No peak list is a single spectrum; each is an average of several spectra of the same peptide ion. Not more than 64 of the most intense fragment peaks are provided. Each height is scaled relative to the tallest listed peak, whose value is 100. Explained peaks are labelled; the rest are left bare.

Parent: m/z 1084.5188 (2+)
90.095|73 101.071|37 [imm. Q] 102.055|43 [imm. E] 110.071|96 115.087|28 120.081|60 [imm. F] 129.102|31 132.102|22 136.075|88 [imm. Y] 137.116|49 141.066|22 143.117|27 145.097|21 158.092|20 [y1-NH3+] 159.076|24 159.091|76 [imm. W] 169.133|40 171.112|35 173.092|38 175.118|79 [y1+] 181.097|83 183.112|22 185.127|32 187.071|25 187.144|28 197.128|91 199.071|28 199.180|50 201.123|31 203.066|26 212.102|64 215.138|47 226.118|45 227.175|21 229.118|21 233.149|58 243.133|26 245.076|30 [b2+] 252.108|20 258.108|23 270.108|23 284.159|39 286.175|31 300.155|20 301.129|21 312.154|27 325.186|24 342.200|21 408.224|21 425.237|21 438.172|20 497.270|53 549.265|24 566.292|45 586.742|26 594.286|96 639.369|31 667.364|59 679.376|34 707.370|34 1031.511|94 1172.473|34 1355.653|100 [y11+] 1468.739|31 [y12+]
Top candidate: [Carboxymethyl]-GEIMPNIPQMSAFWYAVR
Certainty: 60%
Close rivals: another sequence or form - 40%

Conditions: The biological material was derived from Escherichia coli. Method used for fragmentation: HCD.